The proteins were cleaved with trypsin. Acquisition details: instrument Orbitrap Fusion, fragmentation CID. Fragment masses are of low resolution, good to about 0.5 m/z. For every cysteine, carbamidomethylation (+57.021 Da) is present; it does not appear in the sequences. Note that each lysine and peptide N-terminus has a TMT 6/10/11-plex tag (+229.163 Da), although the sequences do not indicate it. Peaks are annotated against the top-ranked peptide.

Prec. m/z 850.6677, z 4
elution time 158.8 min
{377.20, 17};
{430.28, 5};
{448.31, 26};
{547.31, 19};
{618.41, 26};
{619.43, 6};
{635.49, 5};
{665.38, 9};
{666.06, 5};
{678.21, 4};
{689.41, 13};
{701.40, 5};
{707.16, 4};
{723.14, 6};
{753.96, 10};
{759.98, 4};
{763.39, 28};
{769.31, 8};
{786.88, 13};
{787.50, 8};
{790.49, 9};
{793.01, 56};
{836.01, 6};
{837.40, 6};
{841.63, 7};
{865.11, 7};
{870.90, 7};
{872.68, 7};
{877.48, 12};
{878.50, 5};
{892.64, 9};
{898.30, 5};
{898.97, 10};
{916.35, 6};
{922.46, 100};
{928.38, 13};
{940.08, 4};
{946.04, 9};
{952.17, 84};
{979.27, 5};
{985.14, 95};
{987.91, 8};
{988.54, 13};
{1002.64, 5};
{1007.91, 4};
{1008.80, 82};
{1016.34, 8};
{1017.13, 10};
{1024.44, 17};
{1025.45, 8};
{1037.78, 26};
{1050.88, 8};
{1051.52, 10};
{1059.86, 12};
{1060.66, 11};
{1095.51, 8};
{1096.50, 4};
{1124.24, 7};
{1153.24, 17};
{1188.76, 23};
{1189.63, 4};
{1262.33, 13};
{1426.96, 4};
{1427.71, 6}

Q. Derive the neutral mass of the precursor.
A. It is 3398.642 Da, since (m/z − 1.00728) × 4 gives that value.

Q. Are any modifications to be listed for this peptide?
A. No modifications to list.

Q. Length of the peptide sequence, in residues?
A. Peptide length = 29 residues.

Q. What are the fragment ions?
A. y3 (377.20), y4 (448.31), y5 (547.31), y6 (618.41), y7 (689.41), y8 (790.49), y9 (877.48), y10 (1024.44), y11 (1095.51), b9^2+ (665.38), b10^2+ (723.14), b11^2+ (786.88), b13^2+ (872.68), b15^2+ (987.91), b16^2+ (1016.34), b17^2+ (1059.86), b18^2+ (1153.24), b19^2+ (1188.76), b20^2+ (1262.33), y4-H2O (430.28), b14^2+ or b24^3+ (952.17), y6 isotope (619.43), y9 isotope (878.50), y10 isotope (1025.45), y11 isotope (1096.50)

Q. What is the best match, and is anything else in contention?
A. WPNLIHEPLDQGNCAGSWAFSTAAVASDR
ID confidence: 99%
Not ruled out: none found

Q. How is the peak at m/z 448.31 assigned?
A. The ion y4 accounts for m/z 448.31: the last 4 residues (ASDR), charge 1+.

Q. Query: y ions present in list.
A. y3, y4, y5, y6, y7, y8, y9, y10 and y11.

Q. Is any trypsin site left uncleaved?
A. Count: 0.

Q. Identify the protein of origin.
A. Tubulointerstitial nephritis antigen-like (TINAGL1, Q9GZM7), residues 213 to 241.